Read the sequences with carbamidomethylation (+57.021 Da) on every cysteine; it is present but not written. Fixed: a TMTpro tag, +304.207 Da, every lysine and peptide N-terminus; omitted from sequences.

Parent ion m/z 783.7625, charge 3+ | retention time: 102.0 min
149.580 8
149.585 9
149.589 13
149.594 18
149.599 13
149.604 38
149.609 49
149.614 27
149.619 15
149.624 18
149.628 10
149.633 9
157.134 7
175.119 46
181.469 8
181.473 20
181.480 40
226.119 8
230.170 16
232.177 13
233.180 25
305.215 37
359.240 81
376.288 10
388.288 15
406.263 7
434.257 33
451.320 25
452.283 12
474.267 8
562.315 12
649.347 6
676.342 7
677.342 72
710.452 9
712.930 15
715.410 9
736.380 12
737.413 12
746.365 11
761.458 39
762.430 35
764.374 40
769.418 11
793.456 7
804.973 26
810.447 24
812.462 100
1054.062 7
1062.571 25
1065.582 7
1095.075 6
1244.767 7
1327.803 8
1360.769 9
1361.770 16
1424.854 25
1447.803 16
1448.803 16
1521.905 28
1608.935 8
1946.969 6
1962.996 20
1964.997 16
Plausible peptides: {"EQDSPPM[Oxidation]KPGALDAIR": "confident"}
Mods: oxidation on M7
Elemental formula: C89[13C]14H171N23[15N]4O32S
Calculated monoisotopic mass: 2348.2655 Da
Precursor mass error: +0.1 ppm
Matched intensity: 50%
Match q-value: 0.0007
Protein match: Reticulon-1 (Rtn1, Q8K0T0)
Residues: 484-499
Measured neutral mass: 2348.266 Da
Order not shown by the fragments: P5-M7, G10-L12, A14-I15
Peak assignments:
149.580 8 unknown
149.585 9 unknown
149.589 13 unknown
149.594 18 unknown
149.599 13 unknown
149.604 38 unknown
149.609 49 unknown
149.614 27 unknown
149.619 15 unknown
149.624 18 unknown
149.628 10 unknown
149.633 9 unknown
157.134 7 unknown
175.119 46 y1
181.469 8 unknown
181.473 20 unknown
181.480 40 unknown
226.119 8 int(PGA)
230.170 16 unknown
232.177 13 unknown
233.180 25 unknown
305.215 37 cleaved tag
359.240 81 y3
376.288 10 unknown
388.288 15 unknown
406.263 7 a1
434.257 33 b1
451.320 25 unknown
452.283 12 unknown
474.267 8 y4
562.315 12 b2
649.347 6 a3
676.342 7 unknown
677.342 72 b3
710.452 9 unknown
712.930 15 unknown
715.410 9 y7
736.380 12 a4
737.413 12 unknown
746.365 11 b4-H2O
761.458 39 y12-CH4SO++
762.430 35 prec-CH4SO+++
764.374 40 b4
769.418 11 b8++
793.456 7 y12++
804.973 26 unknown
810.447 24 unknown
812.462 100 y8
1054.062 7 unknown
1062.571 25 unknown
1065.582 7 unknown
1095.075 6 unknown
1244.767 7 y9
1327.803 8 y10-CH4SO
1360.769 9 unknown
1361.770 16 unknown
1424.854 25 y11-CH4SO
1447.803 16 unknown
1448.803 16 unknown
1521.905 28 y12-CH4SO
1608.935 8 y13-CH4SO
1946.969 6 unknown
1962.996 20 unknown
1964.997 16 unknown

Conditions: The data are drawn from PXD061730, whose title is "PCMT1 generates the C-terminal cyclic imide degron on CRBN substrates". The study's record names Homo sapiens and Mus musculus. Recorded for this sample: run type: fraction series; material: hippocampus; tmt channels: wild type and Crbn knockout mice (4 each); fraction: 4. The peptides come from proteins digested with trypsin. MS/MS on Orbitrap Eclipse, fragmentation by HCD.